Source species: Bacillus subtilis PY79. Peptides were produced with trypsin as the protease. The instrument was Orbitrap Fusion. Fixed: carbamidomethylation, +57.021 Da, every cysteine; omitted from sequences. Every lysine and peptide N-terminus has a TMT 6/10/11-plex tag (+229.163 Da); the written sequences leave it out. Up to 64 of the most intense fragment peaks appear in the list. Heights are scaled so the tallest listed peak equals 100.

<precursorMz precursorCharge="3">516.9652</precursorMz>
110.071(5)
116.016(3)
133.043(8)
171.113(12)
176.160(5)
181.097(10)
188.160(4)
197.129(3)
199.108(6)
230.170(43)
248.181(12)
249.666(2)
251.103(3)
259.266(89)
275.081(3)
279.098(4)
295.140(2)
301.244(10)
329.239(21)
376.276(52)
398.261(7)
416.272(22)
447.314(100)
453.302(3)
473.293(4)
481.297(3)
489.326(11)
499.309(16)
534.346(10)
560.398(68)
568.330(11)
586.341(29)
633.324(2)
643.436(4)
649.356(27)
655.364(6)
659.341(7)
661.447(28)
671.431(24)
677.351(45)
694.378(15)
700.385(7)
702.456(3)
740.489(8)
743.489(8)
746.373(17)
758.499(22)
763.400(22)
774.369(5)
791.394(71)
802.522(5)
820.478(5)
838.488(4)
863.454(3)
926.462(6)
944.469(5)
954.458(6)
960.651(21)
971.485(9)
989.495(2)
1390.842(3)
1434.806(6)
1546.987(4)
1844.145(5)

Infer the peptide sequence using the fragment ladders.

Precursor m/z = 516.9652, charge = 3+, neutral mass = 1547.874 Da.

From a start of water plus a proton (19.018), the y ions read from the C-terminal end:
y1 376.276: +357.258 = K(+229.16)
y2 447.314: +71.038 = A
y3 560.398: +113.084 = L/I
y4 661.447: +101.049 = T
y5 758.499: +97.052 = P
MH+ - last y ion: 790.38 = a gap, left open

The b ladder begins at 1.007 (a proton) and is read from the N-terminus:
b1 329.239: +328.232 = V with the terminal +229.16
b2 416.272: +87.033 = S
b4 677.351: +261.079 = maybe C(+57.02) + T, or M(+15.99) + N; order not shown
b5 791.394: +114.043 = N
b7 989.495: +198.101 = maybe P + T; order not shown
From the last b ion up to MH+ less water: 541.38 = a gap, left open

Reading, N- to C-terminus: VS(261.079 Da)NPTLAK (unresolved stretches are given as masses). I and L are not distinguished.

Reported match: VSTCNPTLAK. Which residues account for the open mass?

261.079 Da is TC[Carbamidomethyl], whose residues add up to 261.078.
The peptide's calculated mass is 1547.875 Da.

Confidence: 99%
Peaks accounted for: y(1) at 376.28 | y(2) at 447.31 | y(3) at 560.40 | y(4) at 661.45 | y(5) at 758.50 | b(1) at 329.24 | b(2) at 416.27 | b(4) at 677.35 | b(5) at 791.39 | b(7) at 989.50 | y(4)-H2O at 643.44 | y(5)-H2O at 740.49 | b(2)-H2O at 398.26 | b(3)-H2O at 499.31 | b(4)-H2O at 659.34 | b(5)-NH3 at 774.37 | b(7)-H2O at 971.49 | a(1) at 301.24 | a(3) at 489.33 | a(4) at 649.36 | a(5) at 763.40 | PT-CO internal at 171.11 | PT-H2O internal at 181.10 | PT internal at 199.11 | CN internal at 275.08 | C(cam) immonium at 133.04 | whole tag at 230.17